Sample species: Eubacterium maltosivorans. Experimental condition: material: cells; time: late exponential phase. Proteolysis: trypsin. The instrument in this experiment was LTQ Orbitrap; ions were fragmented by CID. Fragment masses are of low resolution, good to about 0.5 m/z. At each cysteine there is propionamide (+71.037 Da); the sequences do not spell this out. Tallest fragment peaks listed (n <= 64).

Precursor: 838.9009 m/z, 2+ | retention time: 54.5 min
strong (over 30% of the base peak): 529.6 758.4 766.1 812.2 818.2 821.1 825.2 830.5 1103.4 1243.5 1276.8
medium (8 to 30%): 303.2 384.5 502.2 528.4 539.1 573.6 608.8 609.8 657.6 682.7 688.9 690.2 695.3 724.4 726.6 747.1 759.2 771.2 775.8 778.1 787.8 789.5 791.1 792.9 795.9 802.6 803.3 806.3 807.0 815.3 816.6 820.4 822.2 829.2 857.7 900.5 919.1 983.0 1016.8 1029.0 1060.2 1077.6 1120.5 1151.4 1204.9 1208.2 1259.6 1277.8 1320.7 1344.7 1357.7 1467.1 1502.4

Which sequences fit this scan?
TEGICDNDGTALIQR
How sure: 99%
Also possible: -

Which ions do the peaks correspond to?
y2 (303.2), y4 (529.6), y7 (758.4), b10 (1077.6), y11 (1276.8), y11+i (1277.8)

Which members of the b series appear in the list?
b10.